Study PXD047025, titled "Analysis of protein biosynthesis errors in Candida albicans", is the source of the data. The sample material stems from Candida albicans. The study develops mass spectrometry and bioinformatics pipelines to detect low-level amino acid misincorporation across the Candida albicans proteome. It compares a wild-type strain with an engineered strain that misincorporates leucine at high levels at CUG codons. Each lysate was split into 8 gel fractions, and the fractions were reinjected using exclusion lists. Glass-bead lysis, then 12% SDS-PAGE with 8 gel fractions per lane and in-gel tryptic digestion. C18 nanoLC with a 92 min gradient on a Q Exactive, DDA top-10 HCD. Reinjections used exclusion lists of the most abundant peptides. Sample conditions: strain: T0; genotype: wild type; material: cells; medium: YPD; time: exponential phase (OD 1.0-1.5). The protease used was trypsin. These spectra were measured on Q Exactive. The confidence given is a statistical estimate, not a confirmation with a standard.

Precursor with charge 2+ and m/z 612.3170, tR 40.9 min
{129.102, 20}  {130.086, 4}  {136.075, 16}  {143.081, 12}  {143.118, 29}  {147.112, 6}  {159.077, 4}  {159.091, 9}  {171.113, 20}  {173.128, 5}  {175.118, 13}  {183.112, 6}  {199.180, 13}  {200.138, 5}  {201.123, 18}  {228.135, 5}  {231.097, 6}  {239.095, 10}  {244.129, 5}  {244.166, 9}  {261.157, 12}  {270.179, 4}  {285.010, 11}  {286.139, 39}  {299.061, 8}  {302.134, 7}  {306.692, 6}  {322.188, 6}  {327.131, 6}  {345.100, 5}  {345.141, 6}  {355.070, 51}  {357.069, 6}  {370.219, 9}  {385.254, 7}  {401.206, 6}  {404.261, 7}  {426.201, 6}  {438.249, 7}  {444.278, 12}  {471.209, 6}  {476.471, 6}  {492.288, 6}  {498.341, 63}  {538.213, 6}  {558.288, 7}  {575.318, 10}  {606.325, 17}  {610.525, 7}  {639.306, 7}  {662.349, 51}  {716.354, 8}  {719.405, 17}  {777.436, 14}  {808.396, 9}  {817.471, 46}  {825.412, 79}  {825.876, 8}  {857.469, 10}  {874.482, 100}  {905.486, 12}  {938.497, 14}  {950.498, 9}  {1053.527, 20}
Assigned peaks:
- y1, 147.112
- y2, 261.157
- y5, 575.318
- y6, 662.349
- y7, 825.412
- y8, 938.497
- y9, 1053.527
- b2, 171.113
- b3, 286.139
- y1-H2O, 129.102
- y1-NH3, 130.086
- y2-NH3, 244.129
- y5-NH3, 558.288
- a2, 143.118
- imm(Y), 136.075
Top candidate: GLDLYSSNLNK (99%)
Mods: none | Formula: C53H86N14O19 | Calculated monoisotopic mass: 1222.6194 Da | Precursor error: +0.1 ppm | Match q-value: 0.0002 | Measured neutral mass: 1222.619 Da | Order not shown by the fragments: G1-L2, S7-L9